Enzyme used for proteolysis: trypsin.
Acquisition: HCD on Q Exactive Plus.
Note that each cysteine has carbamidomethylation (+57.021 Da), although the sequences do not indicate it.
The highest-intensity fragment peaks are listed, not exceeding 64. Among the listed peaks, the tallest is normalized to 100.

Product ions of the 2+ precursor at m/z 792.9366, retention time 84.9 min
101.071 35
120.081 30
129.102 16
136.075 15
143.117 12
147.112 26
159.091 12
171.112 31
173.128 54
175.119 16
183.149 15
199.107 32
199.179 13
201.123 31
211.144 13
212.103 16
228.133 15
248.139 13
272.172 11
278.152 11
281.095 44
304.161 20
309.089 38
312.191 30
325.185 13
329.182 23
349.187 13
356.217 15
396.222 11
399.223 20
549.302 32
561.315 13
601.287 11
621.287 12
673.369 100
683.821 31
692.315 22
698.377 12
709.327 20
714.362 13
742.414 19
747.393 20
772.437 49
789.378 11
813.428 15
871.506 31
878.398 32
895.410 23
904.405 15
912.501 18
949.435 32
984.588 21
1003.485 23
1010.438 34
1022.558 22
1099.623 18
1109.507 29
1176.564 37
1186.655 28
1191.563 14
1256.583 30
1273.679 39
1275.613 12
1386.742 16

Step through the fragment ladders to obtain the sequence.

The precursor at m/z 792.9366, charge 2+, has a neutral mass of 1583.859 Da.

We read the y series from the C-terminus, starting from water plus a proton (19.018):
y1 147.112: +128.094 = K
y2 278.152: +131.040 = M
y3 349.187: +71.035 = A
y(n) 673.369: +324.182 = a gap that this step does not resolve
y(n) 772.437: +99.068 = V
y(n) 871.506: +99.069 = V
y(n) 984.588: +113.082 = L/I
y(n) 1099.623: +115.035 = D
y(n) 1186.655: +87.032 = S
y(n) 1273.679: +87.024 = S
Difference between MH+ and the last y ion: 311.19 = a gap that this step does not resolve

b series, reading in from the N-terminus, initial value a proton (1.007):
b2 199.107: +198.100 = tentatively P + T, order unknown
b3 312.191: +113.084 = L/I
b4 399.223: +87.032 = S
b6 601.287: +202.064 = tentatively A + M, or D + S, order unknown
b7 714.362: +113.075 = L/I
b8 813.428: +99.066 = V
b9 912.501: +99.073 = V

That gives <gap 198.100>LSSDLVV<gap 324.182>AMK; these steps do not settle the rest. L = Leu or Ile.

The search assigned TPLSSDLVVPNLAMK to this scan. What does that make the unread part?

The gap of 198.100 is TP, calculated 198.100.
The gap of 324.182 is PNL, calculated 324.180.
Peptide mass: 1583.859 Da (calculated).

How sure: 0.99
Marked peaks: 129.102 = y1-H2O, 147.112 = y1, 171.112 = a2, 199.107 = b2, 278.152 = y2, 312.191 = b3, 325.185 = int. PNL, 349.187 = y3, 396.222 = int. PNLA, 399.223 = b4, 601.287 = b6, 673.369 = y6, 714.362 = b7, 742.414 = y14++, 772.437 = y7, 813.428 = b8, 871.506 = y8, 912.501 = b9, 984.588 = y9, 1099.623 = y10, 1186.655 = y11, 1273.679 = y12
Looks chimeric with: TVQFVDWCPTGFK (2+, m/z 792.88): 201.123 = b2, 329.182 = b3, 549.302 = y5, 895.410 = y7, 1010.438 = y8, 1109.507 = y9